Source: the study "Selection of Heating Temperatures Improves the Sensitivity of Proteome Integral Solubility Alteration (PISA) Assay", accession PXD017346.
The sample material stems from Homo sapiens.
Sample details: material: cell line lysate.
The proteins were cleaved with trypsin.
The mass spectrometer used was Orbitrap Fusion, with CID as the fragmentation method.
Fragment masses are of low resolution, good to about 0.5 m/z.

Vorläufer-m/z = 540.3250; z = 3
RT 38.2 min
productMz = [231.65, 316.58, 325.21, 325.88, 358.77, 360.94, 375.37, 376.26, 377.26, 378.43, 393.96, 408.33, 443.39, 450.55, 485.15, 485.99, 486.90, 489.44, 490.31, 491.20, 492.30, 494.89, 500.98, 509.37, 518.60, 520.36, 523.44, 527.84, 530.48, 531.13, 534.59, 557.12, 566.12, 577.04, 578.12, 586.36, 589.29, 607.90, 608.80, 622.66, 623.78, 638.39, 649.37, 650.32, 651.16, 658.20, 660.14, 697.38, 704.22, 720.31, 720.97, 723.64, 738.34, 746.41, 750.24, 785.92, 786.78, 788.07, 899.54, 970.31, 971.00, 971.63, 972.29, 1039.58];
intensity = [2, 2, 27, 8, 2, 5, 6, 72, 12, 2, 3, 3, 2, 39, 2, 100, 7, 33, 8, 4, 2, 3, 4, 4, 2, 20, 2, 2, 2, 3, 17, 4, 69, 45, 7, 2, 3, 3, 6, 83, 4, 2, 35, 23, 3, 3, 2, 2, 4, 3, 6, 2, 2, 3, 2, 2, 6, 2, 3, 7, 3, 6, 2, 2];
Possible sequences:
- [TMT6plex]-ESVLQLAC[Carbamidomethyl]LK[TMT6plex], very high
Molecular formula: C66[13C]8H129N15[15N]2O20S
Monoisotopic mass: 1617.9530 Da
Intensity explained: 66%
Bond coverage: 4 of 9
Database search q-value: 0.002
Precursor neutral mass: 1617.953 Da
Order not shown by the fragments: E1-L6
Labelled peaks: 376.26 is y1; 489.44 is y2; 649.37 is y3; 325.21 is y3^2; 720.31 is y4; 899.54 is b6; 450.55 is b6^2; 485.99 is b7^2; 566.12 is b8^2; 622.66 is b9^2; 534.59 is p-H2O^3; 377.26 is y1 M+1; 490.31 is y2 M+1